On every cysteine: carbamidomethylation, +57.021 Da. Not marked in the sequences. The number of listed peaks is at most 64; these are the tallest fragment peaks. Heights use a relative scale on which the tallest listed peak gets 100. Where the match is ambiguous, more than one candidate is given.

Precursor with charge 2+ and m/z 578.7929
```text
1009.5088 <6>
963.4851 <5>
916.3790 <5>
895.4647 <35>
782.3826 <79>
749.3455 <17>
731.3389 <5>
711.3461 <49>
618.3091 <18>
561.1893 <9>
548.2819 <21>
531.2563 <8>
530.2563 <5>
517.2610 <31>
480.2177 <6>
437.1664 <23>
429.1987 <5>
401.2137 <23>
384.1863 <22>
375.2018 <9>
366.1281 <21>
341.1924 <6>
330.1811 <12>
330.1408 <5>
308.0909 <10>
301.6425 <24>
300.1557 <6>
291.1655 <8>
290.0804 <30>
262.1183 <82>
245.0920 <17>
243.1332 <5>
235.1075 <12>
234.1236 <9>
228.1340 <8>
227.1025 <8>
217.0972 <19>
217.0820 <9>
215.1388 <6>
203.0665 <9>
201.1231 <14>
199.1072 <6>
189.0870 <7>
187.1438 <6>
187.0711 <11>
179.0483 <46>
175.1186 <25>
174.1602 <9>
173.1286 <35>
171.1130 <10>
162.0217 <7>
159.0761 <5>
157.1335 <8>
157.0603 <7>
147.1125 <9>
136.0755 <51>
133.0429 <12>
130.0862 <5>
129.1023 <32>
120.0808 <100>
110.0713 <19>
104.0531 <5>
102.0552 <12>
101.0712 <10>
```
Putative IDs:
1. FNIAYFPER, 0.99
Modified residues: none; Monoisotopic mass: 1155.5713 Da; Cleavages seen: 7 of 8; Protein match: Uncharacterized protein (XELAEV_18034495mg, A0A974CDZ4); Protein positions: 183-191; Organism: Xenopus laevis
Explained peaks: 102.0552 imm. E | 120.0808 imm. F | 136.0755 imm. Y | 175.1186 y_1 | 199.1072 int. PE-28 | 227.1025 int. PE | 228.1340 int. NI | 234.1236 a_2 | 235.1075 int. AY | 245.0920 b_2-17 | 262.1183 b_2 | 375.2018 b_3 | 384.1863 y_3-17 | 401.2137 y_3 | 531.2563 y_4-17 | 548.2819 y_4 | 711.3461 y_5 | 782.3826 y_6 | 895.4647 y_7 | 1009.5088 y_8

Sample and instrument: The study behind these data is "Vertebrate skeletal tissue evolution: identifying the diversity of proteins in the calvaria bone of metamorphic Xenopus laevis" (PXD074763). Sample from Xenopus laevis. Conditions of this sample: material: calvaria bone (frontoparietal); time: stage NF60 (metamorphic tadpole). For digestion, trypsin was used. MS instrument: Q Exactive HF-X | fragmentation: HCD.